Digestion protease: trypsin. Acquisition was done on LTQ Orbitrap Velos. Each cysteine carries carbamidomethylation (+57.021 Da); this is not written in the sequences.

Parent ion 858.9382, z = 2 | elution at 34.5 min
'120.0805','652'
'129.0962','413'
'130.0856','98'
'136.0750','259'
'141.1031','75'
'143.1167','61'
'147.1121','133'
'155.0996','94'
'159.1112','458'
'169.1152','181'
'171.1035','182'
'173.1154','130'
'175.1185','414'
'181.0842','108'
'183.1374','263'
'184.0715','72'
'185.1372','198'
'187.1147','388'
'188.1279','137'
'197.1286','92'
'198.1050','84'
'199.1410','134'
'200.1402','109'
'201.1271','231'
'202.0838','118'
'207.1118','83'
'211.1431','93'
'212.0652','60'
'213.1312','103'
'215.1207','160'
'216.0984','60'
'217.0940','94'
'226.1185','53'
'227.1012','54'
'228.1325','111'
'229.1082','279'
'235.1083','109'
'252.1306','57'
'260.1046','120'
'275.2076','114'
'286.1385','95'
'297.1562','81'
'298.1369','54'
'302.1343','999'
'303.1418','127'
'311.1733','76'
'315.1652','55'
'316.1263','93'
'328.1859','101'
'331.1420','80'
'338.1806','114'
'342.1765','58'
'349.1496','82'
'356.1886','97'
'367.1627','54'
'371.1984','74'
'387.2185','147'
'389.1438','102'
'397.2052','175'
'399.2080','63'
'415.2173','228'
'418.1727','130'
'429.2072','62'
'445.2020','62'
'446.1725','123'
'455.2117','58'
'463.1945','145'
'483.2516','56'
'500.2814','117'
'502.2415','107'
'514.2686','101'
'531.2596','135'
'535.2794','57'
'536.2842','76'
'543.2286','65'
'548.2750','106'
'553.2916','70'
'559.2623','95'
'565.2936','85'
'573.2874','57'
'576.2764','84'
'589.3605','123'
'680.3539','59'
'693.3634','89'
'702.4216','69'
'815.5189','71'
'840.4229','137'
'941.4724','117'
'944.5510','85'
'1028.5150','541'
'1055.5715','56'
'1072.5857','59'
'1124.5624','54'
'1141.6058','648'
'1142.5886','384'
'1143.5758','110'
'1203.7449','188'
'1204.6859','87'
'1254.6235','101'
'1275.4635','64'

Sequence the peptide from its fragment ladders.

Precursor neutral mass is 1715.862 Da (m/z 858.9382, charge state 2+).

y series | from C-terminus | start H2O + H+ (19.018):
y1 175.1185: +156.1007 = R
y2 338.1806: +163.0621 = Y
y 693.3634: +355.1828 = residues not identified by this step
y 840.4229: +147.0595 = F
y 941.4724: +101.0495 = T
y 1028.5150: +87.0426 = S
y 1141.6058: +113.0908 = L/I
Between the last y ion and the whole peptide (MH+): 575.26 = residues not identified by this step

b ions: N-terminus first, starting mass one proton (1.007):
b2 235.1083: +234.1010 = a gap consistent with A + Y, or F + S, or H + P
b3 349.1496: +114.0413 = N
b4 463.1945: +114.0449 = N
b5 576.2764: +113.0819 = L/I

These steps get as far as [234.1010]NNLLSTF[355.1828]YR, leaving the gaps open. I and L are not distinguished.

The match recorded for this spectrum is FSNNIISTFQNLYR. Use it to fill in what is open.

FS weighs 234.100, for the gap of 234.1010.
QNL weighs 355.186, for the gap of 355.1828.
Total: 1715.863 Da calculated, 1715.862 Da from the precursor.

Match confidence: 99%
Interpreted peaks:
120.0805 imm F
136.0750 imm Y
175.1185 y1
207.1118 a2
217.0940 b2-18
235.1083 b2
316.1263 internal SNN
331.1420 b3-18
338.1806 y2
342.1765 internal NNI
349.1496 b3
429.2072 internal SNNI
446.1725 b4-17
463.1945 b4
548.2750 y4-17
576.2764 b5
693.3634 y5
840.4229 y6
941.4724 y7
1028.5150 y8
1124.5624 y9-17
1141.6058 y9